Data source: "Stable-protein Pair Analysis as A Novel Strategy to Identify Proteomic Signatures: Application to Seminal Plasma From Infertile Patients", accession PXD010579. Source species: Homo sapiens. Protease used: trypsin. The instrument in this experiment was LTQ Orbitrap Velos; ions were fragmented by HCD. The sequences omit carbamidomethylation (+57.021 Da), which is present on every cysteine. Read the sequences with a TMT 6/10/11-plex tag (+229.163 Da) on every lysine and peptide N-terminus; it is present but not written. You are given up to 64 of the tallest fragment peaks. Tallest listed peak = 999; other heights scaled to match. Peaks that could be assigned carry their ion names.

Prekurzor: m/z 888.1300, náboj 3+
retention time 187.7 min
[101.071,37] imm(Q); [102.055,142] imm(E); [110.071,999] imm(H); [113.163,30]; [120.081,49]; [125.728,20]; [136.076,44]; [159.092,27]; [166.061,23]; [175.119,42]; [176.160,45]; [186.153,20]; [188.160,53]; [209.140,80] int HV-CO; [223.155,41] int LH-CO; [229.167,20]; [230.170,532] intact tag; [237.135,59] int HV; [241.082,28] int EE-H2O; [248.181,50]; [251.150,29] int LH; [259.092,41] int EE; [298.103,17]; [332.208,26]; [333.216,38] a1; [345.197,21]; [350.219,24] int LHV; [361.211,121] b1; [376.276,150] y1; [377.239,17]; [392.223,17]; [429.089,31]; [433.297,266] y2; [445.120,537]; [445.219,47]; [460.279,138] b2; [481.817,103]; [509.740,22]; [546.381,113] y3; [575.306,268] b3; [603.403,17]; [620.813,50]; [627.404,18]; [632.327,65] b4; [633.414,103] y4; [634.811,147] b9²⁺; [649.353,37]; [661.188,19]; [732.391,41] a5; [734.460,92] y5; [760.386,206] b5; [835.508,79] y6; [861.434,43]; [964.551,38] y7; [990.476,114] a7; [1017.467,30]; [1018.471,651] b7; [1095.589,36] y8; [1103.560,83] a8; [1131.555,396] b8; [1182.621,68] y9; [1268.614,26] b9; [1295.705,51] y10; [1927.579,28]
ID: MVN[Deamidated]GQEELHVISMETTSIGK
Chance of being right: 99%
Also possible: none in contention
Modifications: deamidation on N3; Formula: C108[13C]8H194N26[15N]2O38S2; Calculated monoisotopic mass: 2661.3759 Da; Share of listed intensity explained: 78%; Bonds covered: 18 of 19; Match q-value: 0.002; Protein: Protein-glutamine gamma-glutamyltransferase 4 (TGM4, P49221); Taxon: Homo sapiens; Stretches of unproven order: none